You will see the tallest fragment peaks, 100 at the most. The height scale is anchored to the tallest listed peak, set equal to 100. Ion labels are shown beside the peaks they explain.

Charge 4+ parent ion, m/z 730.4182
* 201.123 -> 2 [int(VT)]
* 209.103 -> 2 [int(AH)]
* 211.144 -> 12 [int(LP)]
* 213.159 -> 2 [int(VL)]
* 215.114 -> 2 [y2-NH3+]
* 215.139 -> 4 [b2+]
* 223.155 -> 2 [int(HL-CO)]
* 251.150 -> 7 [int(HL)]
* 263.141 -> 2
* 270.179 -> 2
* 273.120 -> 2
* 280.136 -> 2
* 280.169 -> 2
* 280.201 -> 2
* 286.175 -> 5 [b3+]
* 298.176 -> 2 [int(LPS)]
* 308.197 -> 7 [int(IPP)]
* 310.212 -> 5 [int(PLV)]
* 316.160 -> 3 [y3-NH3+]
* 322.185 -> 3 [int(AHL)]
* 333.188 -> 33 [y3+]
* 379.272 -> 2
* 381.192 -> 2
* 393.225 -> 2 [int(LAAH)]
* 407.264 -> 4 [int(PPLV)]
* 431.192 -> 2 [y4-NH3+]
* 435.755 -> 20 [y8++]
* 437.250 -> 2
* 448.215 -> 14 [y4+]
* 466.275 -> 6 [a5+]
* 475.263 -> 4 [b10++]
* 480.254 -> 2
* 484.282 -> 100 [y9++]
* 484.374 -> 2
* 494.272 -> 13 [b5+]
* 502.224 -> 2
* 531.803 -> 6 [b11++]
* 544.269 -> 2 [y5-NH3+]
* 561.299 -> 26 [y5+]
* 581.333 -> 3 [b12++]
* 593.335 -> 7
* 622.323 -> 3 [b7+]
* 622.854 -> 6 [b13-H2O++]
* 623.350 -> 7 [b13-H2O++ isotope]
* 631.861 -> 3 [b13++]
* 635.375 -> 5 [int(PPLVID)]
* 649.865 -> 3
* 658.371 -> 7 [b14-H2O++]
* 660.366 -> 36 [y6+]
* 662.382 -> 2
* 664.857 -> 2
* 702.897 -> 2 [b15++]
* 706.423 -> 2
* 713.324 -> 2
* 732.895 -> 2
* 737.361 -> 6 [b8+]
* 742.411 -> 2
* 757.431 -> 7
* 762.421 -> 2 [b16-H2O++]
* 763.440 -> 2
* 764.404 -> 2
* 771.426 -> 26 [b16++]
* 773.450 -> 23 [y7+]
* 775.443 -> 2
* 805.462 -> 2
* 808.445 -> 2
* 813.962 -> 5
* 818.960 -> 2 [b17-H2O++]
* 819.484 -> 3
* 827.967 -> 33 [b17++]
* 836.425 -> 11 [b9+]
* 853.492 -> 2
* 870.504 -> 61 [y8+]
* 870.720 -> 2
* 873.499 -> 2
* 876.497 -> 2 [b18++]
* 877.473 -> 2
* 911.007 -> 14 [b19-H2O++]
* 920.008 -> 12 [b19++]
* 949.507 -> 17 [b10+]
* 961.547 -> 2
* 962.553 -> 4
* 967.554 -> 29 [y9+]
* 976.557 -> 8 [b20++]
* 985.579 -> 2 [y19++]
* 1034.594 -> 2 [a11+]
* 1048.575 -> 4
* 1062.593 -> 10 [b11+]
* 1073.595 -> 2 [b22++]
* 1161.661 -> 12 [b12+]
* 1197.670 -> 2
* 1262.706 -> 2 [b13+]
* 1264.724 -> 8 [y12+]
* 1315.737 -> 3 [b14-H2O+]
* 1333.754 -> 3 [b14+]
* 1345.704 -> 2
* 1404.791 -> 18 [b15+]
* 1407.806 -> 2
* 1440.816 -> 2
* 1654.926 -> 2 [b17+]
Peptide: TLAAHGADVLLVTAAHLPSIPPLVIDTGR, probability 0.99
PTMs: none
Chemical formula: C132H220N36O38
Monoisotopic mass: 2917.6389 Da
Cleavages seen: 23 of 28
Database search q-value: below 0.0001
Protein match: Acyl-CoA transferase/carnitine dehydratase (Rmet_0819, Q1LQ71)
Protein positions: 244-272
Species: Cupriavidus metallidurans
Precursor neutral mass: 2917.644 Da

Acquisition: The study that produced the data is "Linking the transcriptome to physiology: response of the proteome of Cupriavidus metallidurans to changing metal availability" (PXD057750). The sample was obtained from Cupriavidus metallidurans CH34. Sample details: medium: Tris-buffered mineral salt medium with sodium gluconate. The peptides result from digestion with trypsin. Fragmentation was carried out by HCD, with Orbitrap Exploris 480 as the instrument.